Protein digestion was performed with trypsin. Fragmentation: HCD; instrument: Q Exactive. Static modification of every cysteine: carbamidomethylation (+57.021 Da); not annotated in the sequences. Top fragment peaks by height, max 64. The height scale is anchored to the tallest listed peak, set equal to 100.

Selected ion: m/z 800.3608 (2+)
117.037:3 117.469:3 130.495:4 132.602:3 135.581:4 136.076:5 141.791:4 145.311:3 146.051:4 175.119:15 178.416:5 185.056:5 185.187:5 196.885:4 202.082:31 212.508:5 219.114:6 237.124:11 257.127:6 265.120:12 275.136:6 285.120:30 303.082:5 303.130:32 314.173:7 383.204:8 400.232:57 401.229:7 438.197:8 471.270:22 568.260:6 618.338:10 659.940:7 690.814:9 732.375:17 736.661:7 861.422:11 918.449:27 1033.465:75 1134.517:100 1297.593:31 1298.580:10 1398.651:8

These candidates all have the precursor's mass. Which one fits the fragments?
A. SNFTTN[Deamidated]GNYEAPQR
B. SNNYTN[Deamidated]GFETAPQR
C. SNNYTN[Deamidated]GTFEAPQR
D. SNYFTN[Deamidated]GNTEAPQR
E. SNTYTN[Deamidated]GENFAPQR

Answer: E
Count of matched b and y ions: 5 for A, 5 for B, 5 for C, 5 for D and 13 for E.

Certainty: secure, 99%
Matched peaks:
- 175.119: y1
- 400.232: y3
- 471.270: y4
- 618.338: y5
- 732.375: y6
- 861.422: y7
- 918.449: y8
- 1033.465: y9
- 1134.517: y10
- 1297.593: y11
- 1398.651: y12
- 202.082: b2
- 303.130: b3
- 383.204: y3-NH3
- 690.814: y12-H2O 2+
- 185.056: b2-NH3
- 285.120: b3-H2O
- 275.136: a3
- 219.114: int FA
- 237.124: int TY-CO
- 265.120: int TY
- 136.076: immonium Y